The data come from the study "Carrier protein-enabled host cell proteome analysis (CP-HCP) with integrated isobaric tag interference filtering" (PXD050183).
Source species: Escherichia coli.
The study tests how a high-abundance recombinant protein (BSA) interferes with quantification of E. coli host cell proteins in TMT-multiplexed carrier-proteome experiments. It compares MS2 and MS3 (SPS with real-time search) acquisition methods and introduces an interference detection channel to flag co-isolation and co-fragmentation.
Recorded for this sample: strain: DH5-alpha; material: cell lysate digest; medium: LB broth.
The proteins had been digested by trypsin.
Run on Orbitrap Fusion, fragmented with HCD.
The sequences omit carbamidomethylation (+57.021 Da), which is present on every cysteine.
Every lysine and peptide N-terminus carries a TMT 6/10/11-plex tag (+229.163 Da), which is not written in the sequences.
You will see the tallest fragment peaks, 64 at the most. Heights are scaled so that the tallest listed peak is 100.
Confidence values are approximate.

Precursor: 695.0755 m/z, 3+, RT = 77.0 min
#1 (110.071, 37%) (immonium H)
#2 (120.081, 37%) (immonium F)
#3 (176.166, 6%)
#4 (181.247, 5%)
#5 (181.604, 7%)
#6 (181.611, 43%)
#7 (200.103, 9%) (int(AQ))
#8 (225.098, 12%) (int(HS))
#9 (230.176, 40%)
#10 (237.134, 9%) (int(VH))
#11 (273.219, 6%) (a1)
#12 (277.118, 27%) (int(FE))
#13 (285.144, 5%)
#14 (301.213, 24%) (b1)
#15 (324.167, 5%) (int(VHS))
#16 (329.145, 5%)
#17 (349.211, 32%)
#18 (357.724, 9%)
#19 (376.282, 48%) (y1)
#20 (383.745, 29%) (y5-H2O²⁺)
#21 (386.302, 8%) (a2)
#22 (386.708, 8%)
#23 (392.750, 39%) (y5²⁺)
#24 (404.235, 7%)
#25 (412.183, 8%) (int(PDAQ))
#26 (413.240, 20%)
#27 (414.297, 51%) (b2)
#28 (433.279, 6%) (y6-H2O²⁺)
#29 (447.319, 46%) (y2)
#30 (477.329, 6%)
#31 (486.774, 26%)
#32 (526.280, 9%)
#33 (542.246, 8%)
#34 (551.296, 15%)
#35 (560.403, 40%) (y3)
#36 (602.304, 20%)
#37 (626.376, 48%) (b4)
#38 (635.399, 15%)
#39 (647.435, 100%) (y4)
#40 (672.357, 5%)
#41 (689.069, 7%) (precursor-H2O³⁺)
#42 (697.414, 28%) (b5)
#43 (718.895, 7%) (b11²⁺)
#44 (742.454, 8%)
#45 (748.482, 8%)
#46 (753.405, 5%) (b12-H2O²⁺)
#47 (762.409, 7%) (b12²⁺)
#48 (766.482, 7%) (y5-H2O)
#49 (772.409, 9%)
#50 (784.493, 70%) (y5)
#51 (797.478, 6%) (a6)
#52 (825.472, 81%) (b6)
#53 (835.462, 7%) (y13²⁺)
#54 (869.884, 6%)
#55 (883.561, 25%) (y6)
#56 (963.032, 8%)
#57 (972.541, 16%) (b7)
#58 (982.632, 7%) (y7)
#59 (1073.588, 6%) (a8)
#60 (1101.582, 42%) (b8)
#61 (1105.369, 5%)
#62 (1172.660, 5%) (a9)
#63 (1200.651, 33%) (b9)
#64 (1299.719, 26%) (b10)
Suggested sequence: ALPDAQFEVVHSLAK (0.99)
PTMs: only the fixed ones
Formula: C90[13C]8H157N21[15N]2O26
Precursor mass error: +8.0 ppm
Species: Escherichia coli
Measured neutral mass: 2082.205 Da